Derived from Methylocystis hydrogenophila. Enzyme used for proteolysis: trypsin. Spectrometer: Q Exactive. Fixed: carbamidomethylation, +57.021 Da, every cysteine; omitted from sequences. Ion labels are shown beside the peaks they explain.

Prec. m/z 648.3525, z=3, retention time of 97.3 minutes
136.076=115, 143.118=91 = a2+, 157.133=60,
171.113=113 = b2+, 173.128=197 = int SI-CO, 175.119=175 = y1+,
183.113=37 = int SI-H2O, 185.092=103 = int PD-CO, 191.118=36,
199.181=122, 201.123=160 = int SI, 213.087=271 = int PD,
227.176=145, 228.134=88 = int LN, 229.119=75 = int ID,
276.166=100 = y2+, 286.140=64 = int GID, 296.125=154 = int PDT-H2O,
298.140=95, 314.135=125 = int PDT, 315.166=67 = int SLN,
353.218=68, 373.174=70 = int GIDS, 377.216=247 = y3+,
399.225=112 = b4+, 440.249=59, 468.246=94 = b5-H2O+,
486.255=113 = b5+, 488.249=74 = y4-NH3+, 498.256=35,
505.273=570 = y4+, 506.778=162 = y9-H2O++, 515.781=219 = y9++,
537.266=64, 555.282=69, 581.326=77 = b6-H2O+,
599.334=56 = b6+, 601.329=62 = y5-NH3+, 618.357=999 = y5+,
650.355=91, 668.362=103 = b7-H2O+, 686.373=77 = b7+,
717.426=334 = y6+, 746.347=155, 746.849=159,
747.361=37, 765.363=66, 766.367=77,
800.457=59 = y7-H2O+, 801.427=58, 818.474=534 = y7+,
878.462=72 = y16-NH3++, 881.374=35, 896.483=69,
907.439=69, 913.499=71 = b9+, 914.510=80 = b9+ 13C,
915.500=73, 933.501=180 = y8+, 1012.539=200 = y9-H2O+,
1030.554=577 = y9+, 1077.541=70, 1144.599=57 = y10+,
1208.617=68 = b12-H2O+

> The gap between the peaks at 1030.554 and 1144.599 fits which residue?
The spacing of 114.045 matches asparagine (N), whose residue mass is 114.043.

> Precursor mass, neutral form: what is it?
1942.036 Da, i.e. (m/z − 1.00728) × 3.

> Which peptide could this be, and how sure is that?
LGIDSISLNPDTVLQTTR
P(correct): 0.99

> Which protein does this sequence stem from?
Phosphoenolpyruvate synthase (ppsA, A0ABX6EJI6, Methylocystis rosea), residues 789 to 806 (shared; other genes: 1).

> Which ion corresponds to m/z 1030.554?
The peak at m/z 1030.554 is the ion y9+, which here means the last 9 residues (PDTVLQTTR), charge 1+.

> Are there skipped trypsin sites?
There are none.

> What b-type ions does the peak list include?
b2, b4, b5, b6, b7 and b9.